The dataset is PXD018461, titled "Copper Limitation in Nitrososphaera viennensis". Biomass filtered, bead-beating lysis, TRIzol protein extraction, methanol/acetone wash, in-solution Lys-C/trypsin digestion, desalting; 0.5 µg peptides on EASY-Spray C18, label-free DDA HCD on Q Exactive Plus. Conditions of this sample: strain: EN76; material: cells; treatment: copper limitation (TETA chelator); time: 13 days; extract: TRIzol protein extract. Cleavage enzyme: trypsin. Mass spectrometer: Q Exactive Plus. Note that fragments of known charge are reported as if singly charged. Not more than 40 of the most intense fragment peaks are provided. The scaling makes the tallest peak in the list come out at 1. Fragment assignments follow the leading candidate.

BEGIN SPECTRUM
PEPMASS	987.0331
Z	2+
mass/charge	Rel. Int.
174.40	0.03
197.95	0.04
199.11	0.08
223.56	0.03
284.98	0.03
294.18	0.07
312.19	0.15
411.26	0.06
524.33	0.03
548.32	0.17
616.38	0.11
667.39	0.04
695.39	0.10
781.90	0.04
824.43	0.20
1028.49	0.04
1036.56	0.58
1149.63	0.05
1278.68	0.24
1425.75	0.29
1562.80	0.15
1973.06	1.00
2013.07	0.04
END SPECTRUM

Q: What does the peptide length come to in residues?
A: The peptide is 17 residues long.

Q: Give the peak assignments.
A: 199.11 b2 | 294.18 b3-H2O | 312.19 b3 | 411.26 b4 | 548.32 b5 | 616.38 y5 | 695.39 b6 | 781.90 y13++ | 824.43 b7 | 1036.56 y9 | 1149.63 y10 | 1278.68 y11 | 1425.75 y12 | 1562.80 y13 | 1973.06 precursor

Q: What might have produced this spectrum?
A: {"PTIVHFEIPAHDIERAK": "confident, 99%"}

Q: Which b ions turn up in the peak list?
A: b2, b3, b4, b5, b6 and b7.

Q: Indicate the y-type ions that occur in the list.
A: y5, y9, y10, y11, y12 and y13.

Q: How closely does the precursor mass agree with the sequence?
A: The calculated m/z is 987.0338, so the error is -0.7 ppm.

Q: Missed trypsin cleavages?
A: The enzyme failed to cut after R15, giving a count of 1.